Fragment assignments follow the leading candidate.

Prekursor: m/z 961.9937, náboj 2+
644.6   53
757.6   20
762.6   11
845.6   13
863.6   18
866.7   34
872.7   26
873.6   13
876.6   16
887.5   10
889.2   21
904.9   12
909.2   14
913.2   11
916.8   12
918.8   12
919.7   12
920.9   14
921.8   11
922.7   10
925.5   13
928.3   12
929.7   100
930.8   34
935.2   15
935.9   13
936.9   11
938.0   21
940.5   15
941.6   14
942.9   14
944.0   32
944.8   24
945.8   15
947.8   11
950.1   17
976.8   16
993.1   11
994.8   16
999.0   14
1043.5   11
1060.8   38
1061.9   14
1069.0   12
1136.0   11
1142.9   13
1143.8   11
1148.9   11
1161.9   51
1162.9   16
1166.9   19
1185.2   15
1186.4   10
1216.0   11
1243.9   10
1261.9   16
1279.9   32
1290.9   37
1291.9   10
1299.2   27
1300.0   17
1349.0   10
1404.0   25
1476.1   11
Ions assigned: y(6) (644.6), y(7) (757.6), b(7) (762.6), b(8) (863.6), y(8) (872.7), y(8) isotope (873.6), y(9) (929.7), y(9) isotope (930.8), b(9)-H2O (976.8), b(9) (994.8), y(10) (1060.8), y(10) isotope (1061.9), y(11) (1161.9), y(11) isotope (1162.9), b(11) (1166.9), b(12)-H2O (1261.9), b(12) (1279.9), y(12) (1290.9), y(12) isotope (1291.9), y(13) (1404.0), b(14) (1476.1)
Proposed peptide: FLSTALETMGDLPVTAEK
How sure: 0.99
Alternative assignments: nothing close
Modifications: none | Formula: C85H139N19O29S | Precursor mass error: +1.1 ppm | Share of listed intensity explained: 48% | Cleavages seen: 9 of 17 | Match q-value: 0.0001 | Order taken from the database: F1-A5, P13-V14, T15-K18

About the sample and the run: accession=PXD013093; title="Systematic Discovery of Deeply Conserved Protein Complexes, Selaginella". Organism of origin: Selaginella moellendorffii. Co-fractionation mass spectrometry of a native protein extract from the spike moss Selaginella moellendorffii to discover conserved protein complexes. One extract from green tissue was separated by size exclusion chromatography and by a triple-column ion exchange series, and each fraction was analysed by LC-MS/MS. The sample: run type: fraction series; material: green tissue; extract: native protein extract, size exclusion chromatography; fraction: SEC fraction 26. Protease used: trypsin. Instrument for these spectra: Orbitrap Fusion Lumos. Fragment masses are of low resolution, good to about 0.5 m/z.